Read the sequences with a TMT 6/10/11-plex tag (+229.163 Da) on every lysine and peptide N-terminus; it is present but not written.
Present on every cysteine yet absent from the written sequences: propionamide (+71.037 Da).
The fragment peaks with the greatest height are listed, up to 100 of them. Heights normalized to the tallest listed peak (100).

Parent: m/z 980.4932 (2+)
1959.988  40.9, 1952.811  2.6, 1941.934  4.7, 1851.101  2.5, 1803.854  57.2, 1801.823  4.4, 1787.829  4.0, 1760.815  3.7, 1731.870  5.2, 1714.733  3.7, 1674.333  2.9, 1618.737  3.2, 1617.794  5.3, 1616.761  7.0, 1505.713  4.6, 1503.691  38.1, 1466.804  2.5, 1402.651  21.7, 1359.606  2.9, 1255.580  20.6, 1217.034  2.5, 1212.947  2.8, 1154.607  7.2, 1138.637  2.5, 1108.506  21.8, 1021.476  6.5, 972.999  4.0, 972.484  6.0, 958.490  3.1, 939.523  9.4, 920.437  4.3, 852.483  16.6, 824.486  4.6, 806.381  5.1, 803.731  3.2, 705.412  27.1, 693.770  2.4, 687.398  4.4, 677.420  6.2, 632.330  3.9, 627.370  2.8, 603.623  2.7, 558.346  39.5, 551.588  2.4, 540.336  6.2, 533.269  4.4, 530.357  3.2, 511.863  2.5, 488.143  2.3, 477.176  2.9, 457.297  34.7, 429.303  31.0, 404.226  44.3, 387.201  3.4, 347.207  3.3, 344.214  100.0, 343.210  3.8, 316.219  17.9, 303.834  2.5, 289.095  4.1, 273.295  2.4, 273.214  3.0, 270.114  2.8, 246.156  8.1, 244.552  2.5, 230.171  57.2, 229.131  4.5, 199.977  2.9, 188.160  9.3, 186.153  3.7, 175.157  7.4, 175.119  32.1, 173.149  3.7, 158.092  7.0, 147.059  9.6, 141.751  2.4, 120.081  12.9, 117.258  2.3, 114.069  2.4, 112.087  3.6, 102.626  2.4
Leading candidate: NITFFSTNCVEGTAR (99%)
Mods: only the fixed ones; Elemental formula: C82[13C]4H135N22[15N]O27S; Theoretical neutral mass: 1958.9723 Da; Cleavages seen: 13 of 14; From protein: Sodium/potassium-transporting ATPase subunit alpha-3 (Atp1a3, Q6PIC6); Organism: Mus musculus; Neutral mass: 1958.972 Da; Stretches of unproven order: C9-V10
Fragment annotation: 112.09 (immonium R-NH3), 120.08 (immonium F), 158.09 (y1-NH3), 175.12 (y1), 229.13 (y2-NH3), 230.17 (whole tag), 246.16 (y2), 289.10 (int NC), 316.22 (a1), 344.21 (b1), 347.21 (y3), 387.20 (y4-NH3), 404.23 (y4), 429.30 (a2), 457.30 (b2), 477.18 (int STNC), 530.36 (a3), 533.27 (y5), 540.34 (b3-H2O), 558.35 (b3), 677.42 (a4), 687.40 (b4-H2O), 705.41 (b4), 806.38 (y7), 824.49 (a5), 852.48 (b5), 920.44 (y8), 939.52 (b6), 1021.48 (y9), 1108.51 (y10), 1154.61 (b8), 1255.58 (y11), 1402.65 (y12), 1503.69 (y13), 1616.76 (y14), 1959.99 (precursor)

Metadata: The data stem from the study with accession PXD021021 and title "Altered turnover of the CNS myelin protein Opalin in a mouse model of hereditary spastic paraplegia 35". This sample is of Mus musculus origin. The sample: material: brain myelin; mixed conditions: wild type and FA2H knockout at 6, 13 and 17 months. The peptides come from proteins digested with trypsin. Measured on LTQ Orbitrap Velos. Note that fragments of known charge are reported as if singly charged.